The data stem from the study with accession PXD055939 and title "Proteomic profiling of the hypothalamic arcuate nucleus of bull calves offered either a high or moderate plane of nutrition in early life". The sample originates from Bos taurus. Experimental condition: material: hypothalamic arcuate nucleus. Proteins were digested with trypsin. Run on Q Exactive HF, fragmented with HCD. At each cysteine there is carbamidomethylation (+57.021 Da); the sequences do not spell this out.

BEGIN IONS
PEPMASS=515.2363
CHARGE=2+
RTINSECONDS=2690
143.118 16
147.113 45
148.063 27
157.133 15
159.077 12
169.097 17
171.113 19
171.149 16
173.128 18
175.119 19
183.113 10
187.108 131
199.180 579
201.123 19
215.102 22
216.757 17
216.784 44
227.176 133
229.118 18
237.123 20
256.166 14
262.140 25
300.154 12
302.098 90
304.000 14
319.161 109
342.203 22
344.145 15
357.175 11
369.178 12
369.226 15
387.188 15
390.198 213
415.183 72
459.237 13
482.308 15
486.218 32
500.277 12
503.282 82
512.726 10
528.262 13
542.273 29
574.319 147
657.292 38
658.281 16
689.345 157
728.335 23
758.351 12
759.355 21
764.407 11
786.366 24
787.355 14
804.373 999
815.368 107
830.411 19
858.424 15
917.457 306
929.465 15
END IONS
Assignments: {"175.119": "y1", "542.273": "y4", "657.292": "y5", "728.335": "y6", "815.368": "y7", "215.102": "b2", "187.108": "a2"}
Suggested sequence: DVSADFYGR, probability 90%
Molecular formula: C45H64N12O16 | Monoisotopic mass: 1028.4563 Da | Matched intensity: 9% | Bond coverage: 5 of 8 | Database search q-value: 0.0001 | Protein match: BAI1 associated protein 3 (BAIAP3, A0AAA9TLY5) | Residues: 903-911